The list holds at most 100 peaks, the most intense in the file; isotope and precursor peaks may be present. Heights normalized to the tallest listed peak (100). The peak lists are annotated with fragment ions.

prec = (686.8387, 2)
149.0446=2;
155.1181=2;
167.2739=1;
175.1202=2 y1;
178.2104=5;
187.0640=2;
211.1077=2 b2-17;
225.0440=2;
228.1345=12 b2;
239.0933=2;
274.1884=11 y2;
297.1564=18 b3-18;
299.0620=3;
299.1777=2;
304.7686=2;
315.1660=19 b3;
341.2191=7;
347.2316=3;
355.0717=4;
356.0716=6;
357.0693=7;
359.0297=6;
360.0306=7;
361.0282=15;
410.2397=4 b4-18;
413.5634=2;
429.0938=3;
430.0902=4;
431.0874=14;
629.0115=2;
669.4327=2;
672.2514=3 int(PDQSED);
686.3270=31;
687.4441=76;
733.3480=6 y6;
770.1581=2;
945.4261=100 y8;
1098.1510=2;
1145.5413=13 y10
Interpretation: LNSLPDQSEDVR
How sure: near certain
Modifications: none; Theoretical neutral mass: 1371.6630 Da; Error: -0.1 ppm; Bonds covered: 6 of 11; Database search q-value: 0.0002; Observed mass: 1371.663 Da; Residues the ladder does not order: L1-N2, P5-D6, Q7-D10

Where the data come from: The study covers Spodoptera frugiperda and Trichoplusia ni. Recorded for this sample: strain: High Five; material: cells; extract: tryptic peptides, high pH reversed-phase prefractionated; method: MaxQuant Andromeda peak list, HCD FTMS. The digestion used trypsin. Fragment m/z values are singly charged equivalents where a charge could be assigned, and as recorded otherwise.